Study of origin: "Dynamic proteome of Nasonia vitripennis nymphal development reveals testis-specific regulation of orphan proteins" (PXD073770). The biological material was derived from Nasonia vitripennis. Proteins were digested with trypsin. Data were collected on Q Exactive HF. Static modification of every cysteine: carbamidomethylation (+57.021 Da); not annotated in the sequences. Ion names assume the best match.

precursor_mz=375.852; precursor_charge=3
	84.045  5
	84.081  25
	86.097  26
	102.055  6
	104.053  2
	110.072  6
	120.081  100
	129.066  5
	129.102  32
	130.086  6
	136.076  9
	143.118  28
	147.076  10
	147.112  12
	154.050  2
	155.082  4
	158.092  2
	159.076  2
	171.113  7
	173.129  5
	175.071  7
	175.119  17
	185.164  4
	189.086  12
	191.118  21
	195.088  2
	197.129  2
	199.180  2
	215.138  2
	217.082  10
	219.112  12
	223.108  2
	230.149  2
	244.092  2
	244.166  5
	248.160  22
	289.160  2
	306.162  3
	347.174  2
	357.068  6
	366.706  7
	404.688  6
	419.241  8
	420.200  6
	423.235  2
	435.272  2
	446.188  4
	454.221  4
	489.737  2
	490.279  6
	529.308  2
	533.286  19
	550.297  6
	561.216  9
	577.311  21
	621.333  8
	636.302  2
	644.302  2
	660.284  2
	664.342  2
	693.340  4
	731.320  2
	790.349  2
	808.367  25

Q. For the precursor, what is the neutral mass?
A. In daltons, 1124.534, from (m/z − 1.00728) × 3.

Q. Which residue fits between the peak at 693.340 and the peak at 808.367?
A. They sit 115.027 apart, and that matches asparagine (N) with deamidation (residue mass 115.027).

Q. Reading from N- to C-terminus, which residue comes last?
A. Lysine, i.e. K.

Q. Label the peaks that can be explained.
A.
147.11: y1
248.16: y2
693.34: y6
347.17: y6^2
808.37: y7
404.69: y7^2
454.22: y8^2
489.74: y9^2
219.11: b2
129.10: y1-18
130.09: y1-17
230.15: y2-18
790.35: y7-18
191.12: a2
446.19: N[Deamidated]SDK internal
84.08: K-17 immonium
120.08: F immonium

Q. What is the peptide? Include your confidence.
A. FAVN[Deamidated]SDKDTK
ID confidence: 99%

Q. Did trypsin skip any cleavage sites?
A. 1 (after K7).

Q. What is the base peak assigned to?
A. m/z 120.081 is labelled F immonium, which refers to the immonium ion of phenylalanine.